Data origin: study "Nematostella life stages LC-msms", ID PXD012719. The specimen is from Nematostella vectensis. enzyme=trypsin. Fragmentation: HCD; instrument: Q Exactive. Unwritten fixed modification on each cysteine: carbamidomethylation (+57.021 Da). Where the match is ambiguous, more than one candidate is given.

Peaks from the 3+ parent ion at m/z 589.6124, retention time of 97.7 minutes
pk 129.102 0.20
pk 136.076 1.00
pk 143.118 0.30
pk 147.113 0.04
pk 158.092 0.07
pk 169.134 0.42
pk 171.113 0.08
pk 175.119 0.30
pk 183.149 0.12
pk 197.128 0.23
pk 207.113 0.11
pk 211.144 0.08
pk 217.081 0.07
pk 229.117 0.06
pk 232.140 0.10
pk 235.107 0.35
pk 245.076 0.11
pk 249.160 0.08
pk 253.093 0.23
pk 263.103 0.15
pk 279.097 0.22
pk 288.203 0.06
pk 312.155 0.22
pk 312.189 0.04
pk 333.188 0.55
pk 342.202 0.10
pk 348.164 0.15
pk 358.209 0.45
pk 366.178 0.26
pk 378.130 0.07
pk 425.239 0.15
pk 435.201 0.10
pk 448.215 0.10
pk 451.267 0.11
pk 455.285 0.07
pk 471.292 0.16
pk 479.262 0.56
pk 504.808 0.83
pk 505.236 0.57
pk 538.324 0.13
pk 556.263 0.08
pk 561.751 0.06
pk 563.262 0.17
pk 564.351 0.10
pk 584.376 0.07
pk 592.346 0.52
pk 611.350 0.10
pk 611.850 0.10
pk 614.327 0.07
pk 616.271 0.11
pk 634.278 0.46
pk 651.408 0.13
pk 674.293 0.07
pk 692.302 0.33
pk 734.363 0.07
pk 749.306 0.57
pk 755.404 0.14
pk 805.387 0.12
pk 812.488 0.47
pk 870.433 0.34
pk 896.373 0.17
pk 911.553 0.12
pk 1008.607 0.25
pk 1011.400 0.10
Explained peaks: y(1) 175.119, y(3) 435.201, y(4) 563.262, y(5) 692.302, y(6) 805.387, b(2) 235.107, y(1)-NH3 158.092, y(5)-H2O 674.293, a(2) 207.113, Imm-Y 136.076
Candidate: YATPLTEDAIEQMER (fairly high)
Bonds covered: 6 of 14 | Observed mass: 1765.815 Da | Residues the ladder does not order: Y1-A2, T3-A9, M13-E14
Likely also present: AVPVDLLLPNK (2+, m/z 589.86): y(1) 147.113, b(2) 171.113, y(3) 358.209, y(4) 471.292, y(5) 584.376, y(7) 812.488, y(8) 911.553, y(9) 1008.607